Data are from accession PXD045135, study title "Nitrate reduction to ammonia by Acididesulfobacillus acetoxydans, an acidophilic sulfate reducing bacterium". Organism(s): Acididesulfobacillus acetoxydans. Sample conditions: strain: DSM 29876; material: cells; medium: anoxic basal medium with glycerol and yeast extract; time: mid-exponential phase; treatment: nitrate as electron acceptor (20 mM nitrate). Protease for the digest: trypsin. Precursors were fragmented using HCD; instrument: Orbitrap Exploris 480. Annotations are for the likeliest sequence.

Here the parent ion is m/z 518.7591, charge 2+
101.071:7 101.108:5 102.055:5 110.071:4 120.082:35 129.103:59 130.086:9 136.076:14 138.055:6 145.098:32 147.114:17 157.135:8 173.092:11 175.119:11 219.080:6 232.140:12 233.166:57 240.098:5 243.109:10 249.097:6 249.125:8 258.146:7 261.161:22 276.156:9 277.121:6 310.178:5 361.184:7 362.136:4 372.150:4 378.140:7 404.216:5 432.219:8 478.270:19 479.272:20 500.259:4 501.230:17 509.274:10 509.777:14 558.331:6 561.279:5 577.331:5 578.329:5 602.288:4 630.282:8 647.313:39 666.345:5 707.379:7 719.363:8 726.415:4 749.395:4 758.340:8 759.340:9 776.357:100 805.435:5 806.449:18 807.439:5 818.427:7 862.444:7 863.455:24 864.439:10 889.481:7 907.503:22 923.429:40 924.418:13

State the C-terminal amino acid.
Arginine [R].

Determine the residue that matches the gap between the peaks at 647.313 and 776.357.
The spacing of 129.044 matches glutamate (E), whose residue mass is 129.043.

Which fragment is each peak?
- 776.357: y7
- 233.166: a2
- 923.429: y8
- 647.313: y6
- 120.082: immonium F
- 261.161: b2
- 501.230: b4-NH3
- 232.140: y2
- 175.119: y1
- 758.340: y7-H2O
- 630.282: y6-NH3
- 432.219: y4
- 249.125: int(FE-CO)
- 101.071: immonium Q
- 361.184: y3
- 277.121: int(FE)
- 102.055: immonium E

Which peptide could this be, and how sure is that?
* IFEQSAEGR | near certain